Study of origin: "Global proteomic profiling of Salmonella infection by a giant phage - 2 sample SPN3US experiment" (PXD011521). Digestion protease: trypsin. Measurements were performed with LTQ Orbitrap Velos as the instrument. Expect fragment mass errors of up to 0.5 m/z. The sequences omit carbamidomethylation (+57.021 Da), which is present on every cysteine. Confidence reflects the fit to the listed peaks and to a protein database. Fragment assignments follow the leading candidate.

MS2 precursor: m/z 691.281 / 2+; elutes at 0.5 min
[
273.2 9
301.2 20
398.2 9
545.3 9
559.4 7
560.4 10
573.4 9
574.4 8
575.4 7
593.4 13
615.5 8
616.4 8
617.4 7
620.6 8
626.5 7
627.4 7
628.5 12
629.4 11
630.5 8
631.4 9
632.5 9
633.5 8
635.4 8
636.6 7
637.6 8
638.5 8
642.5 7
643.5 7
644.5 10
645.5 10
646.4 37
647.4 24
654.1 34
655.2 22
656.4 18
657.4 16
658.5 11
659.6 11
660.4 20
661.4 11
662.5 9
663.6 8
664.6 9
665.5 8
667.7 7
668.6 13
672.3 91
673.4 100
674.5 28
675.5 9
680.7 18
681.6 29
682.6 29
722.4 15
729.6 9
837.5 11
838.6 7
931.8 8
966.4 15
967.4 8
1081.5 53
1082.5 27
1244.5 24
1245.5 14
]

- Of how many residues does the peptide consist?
  11 residues in total.

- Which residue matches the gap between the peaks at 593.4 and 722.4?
  The peaks are 129.0 apart, matching glutamate (E) with residue mass 129.0.

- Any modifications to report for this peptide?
  No, nothing to report.

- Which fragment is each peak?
  593.4: y(5)
722.4: y(6) +E
837.5: y(7) +D
966.4: y(8) +E
1081.5: y(9) +D
1244.5: y(10) +Y
301.2: b(2) +HY
545.3: b(4) +DE
660.4: b(5) +D
398.2: b(3)-H2O
273.2: a(2)
661.4: b(5) M+1
838.6: y(7) M+1
967.4: y(8) M+1
1082.5: y(9) M+1
1245.5: y(10) M+1

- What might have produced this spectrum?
  HYDEDEAFAER
Confidence in the match: 99%

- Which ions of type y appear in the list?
  y5, y6, y7, y8, y9 and y10.

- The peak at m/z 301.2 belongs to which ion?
  m/z 301.2 is assigned as b(2), that is, the first 2 residues (HY), charge 1+.

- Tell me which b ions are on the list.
  b2, b4 and b5.

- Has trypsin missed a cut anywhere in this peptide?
  Zero.